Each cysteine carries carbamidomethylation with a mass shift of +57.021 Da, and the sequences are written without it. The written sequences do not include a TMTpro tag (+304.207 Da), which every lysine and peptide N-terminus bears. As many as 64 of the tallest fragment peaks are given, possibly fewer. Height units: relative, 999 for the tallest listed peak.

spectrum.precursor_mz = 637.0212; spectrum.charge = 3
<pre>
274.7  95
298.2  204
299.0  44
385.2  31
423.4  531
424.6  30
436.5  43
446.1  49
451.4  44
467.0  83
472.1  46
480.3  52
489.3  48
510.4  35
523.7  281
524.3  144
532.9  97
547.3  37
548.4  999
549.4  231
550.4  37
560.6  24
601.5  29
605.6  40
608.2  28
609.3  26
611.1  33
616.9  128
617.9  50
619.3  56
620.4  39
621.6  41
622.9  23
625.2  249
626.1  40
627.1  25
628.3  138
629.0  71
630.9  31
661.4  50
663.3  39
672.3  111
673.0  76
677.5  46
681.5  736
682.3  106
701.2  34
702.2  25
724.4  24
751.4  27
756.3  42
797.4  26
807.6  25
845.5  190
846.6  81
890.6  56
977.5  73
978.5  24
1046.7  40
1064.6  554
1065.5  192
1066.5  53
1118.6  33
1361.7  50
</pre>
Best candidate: IDGATQSSPAEPK, probability 99%
Calculated mass: 1908.0450 Da | Precursor error: -1.7 ppm | From protein: Leucine-rich repeat flightless-interacting protein 1 (LRRFIP1, Q32MZ4) | Protein positions: 707-719 | Organism: Homo sapiens | Order not fixed by the main ion series: I1-A4, T5-Q6, P9-A10
Peak labels:
ion	m/z
y2++	274.7
y5++	423.4
y1	451.4
y6++	467.0
b7-H2O++	480.3
b7++	489.3
y7++	510.4
b8-H2O++	523.7
b8++	532.9
y2	548.4
y2 isotope	549.4
b10++	616.9
y9++	625.2
b4	661.4
b11-H2O++	672.3
y3	677.5
b11++	681.5
y5	845.5
y5 isotope	846.6
b6	890.6
b7	977.5
b7 isotope	978.5
b8	1064.6
b8 isotope	1065.5
b11	1361.7

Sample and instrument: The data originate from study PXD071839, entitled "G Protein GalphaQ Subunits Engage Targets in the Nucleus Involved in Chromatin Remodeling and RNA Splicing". The sample comes from Homo sapiens. Recorded for this sample: strain: HEK293A; material: cells; extract: streptavidin pulldown of biotinylated proteins; multiplexed conditions: Galphaq(Q209L)-TurboID, Galphaq(wild type)-TurboID, TurboID-CaaX control. The protease used was trypsin. These are CID spectra acquired on Orbitrap Fusion. MS2 resolution: low (0.5 m/z tolerance).